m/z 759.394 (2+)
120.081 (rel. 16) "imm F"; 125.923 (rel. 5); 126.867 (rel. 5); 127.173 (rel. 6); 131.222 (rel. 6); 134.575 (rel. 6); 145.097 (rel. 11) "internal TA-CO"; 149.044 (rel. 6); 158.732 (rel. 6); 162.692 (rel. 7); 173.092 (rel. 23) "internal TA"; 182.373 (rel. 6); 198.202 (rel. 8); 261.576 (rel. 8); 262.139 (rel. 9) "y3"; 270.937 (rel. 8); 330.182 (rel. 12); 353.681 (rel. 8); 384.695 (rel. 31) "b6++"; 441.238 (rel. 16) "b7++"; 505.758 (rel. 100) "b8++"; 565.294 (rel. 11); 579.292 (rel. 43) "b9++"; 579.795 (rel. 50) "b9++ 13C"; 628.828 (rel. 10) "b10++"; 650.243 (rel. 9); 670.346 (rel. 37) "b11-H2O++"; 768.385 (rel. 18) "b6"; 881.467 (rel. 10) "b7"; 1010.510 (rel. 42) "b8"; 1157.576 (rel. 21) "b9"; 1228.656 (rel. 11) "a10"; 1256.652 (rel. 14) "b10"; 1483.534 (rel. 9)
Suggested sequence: RDHM(ox)VLLEFVTAA
Certainty: fairly high
PTMs: oxidation on M4
Elemental formula: C67H108N18O20S
Monoisotopic mass: 1516.7708 Da
Bonds covered: 5 of 12
Observed mass: 1516.773 Da
Peptide ends: one end was not made by the enzyme
Order not shown by the fragments: R1-L6, T11-A13

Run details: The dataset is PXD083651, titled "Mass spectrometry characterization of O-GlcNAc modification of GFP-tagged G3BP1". The study covers Homo sapiens and Rattus norvegicus. enzyme=trypsin. Fragmentation: HCD; instrument: Orbitrap Fusion Lumos.